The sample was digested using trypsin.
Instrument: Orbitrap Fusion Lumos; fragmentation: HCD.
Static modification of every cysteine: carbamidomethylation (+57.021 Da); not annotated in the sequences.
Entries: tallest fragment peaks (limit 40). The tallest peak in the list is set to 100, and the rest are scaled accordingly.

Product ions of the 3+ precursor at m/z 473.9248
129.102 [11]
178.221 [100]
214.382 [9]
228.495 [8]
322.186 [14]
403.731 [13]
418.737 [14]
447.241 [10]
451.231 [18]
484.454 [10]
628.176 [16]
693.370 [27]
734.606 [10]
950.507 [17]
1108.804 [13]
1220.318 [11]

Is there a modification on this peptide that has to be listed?
Yes. To be listed: a diglycine remnant of ubiquitin on K8.

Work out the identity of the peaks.
322.186 (y(2)) | 403.731 (y(5)²⁺) | 451.231 (y(3)) | 693.370 (y(4)) | 950.507 (y(7))

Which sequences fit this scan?
ENLLGSIK[GG]EFR
Estimated confidence: 0.99
Other candidates: -

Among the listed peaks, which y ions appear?
y2, y3, y4, y5 and y7.

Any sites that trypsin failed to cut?
Zero.